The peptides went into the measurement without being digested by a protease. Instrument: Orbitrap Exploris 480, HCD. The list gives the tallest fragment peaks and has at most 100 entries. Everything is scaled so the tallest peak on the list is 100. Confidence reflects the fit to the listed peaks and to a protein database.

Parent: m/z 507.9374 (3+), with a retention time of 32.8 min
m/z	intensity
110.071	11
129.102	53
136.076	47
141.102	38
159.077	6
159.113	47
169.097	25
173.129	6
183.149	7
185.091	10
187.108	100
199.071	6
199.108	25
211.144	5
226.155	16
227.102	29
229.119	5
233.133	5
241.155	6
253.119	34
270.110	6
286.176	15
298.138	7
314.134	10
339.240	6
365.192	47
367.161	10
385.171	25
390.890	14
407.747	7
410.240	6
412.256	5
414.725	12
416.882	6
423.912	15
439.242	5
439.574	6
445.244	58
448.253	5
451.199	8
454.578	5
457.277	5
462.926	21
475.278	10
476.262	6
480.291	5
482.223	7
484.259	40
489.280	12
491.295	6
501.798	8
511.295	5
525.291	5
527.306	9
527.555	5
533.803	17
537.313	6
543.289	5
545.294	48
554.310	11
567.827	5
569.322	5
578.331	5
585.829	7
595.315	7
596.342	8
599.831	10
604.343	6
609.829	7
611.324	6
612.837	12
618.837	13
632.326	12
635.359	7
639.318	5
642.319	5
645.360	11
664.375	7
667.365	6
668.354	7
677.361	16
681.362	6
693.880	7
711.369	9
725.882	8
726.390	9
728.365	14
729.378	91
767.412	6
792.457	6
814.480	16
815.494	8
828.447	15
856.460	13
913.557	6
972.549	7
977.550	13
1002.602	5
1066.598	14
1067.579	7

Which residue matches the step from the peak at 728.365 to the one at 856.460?
Subtraction gives 128.095, which matches the residue mass of lysine (K) (128.095).

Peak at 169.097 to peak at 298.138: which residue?
The gap is 129.041, which matches glutamate (E), residue mass 129.043.

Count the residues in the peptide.
14 residues long.

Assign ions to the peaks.
136.08 Y immonium, 141.10 a_2, 169.10 b_2, 253.12 y_2, 298.14 b_3, 314.13 PES internal, 339.24 PLK internal, 367.16 b_4-H2O, 385.17 b_4, 482.22 PESAP internal, 484.26 y_13^3+, 525.29 y_9-NH3^2+, 533.80 y_9^2+, 569.32 y_10^2+, 612.84 y_11^2+, 645.36 y_12-CH4SO^2+, 668.35 y_12-H2O^2+, 677.36 y_12^2+, 693.88 y_13-CH4SO^2+, 725.88 y_13^2+, 728.37 y_6, 792.46 y_7-CH4SO, 856.46 y_7, 1002.60 y_9-CH4SO, 1066.60 y_9

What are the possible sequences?
APESAPLKSKM[+15.9949]IYA
Est. probability: 0.99
Other candidates: nothing close